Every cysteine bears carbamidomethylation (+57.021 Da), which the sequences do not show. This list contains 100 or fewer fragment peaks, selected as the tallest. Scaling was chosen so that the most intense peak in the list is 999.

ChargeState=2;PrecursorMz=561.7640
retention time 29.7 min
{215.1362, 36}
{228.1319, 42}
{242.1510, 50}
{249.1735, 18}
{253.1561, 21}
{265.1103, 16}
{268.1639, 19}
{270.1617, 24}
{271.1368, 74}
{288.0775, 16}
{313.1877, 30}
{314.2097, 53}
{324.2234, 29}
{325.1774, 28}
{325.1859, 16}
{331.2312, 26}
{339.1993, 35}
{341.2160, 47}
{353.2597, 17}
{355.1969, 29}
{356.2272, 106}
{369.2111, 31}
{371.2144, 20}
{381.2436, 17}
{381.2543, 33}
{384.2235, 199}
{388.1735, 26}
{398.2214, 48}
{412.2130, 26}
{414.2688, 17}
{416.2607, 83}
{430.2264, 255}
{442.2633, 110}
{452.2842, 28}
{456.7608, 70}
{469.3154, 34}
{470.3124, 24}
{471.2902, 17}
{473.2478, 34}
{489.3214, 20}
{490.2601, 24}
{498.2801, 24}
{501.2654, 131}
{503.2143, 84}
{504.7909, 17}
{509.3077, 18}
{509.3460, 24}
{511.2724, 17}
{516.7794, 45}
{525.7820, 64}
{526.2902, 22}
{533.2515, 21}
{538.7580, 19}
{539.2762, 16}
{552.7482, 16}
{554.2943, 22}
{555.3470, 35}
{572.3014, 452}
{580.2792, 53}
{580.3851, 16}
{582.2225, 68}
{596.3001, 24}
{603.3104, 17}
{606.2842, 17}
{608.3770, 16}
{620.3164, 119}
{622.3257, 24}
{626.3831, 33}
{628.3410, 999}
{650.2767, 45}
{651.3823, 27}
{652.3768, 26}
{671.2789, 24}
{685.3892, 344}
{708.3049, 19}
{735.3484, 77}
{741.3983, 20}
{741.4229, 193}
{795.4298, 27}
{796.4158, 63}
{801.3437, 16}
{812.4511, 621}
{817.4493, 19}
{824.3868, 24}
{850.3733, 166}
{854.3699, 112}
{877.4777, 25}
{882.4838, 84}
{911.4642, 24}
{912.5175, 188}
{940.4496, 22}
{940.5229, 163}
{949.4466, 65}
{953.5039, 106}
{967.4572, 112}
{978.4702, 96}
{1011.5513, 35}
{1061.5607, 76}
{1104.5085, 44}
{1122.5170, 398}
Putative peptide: GSKDDFGFIH (good)
Modifications: none
Molecular formula: C51H71N13O16
Error: -0.6 ppm
Share of listed intensity explained: 19%
Cleavages seen: 8 of 9
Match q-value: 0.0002
Protein: TonB-dependent outer membrane receptor ChvT (chvT, A0A0H3CCA6)
Measured neutral mass: 1121.513 Da
Specificity: one end was not made by the enzyme
Fragment annotation: prec 1122.5170, y7 850.3733, y5 620.3164, b9 967.4572, b8 854.3699, y8 978.4702, b5 503.2143, y6 735.3484, b9-18 949.4466, y3-18 398.2214, b6 650.2767, y4 473.2478, y9^2 533.2515, prec-18^2 552.7482

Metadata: In terms of species, the sample is from Caulobacter vibrioides NA1000. Conditions of this sample: strain: NA1000; medium: PYE. Proteolytic enzyme: trypsin. Instrument: timsTOF Pro.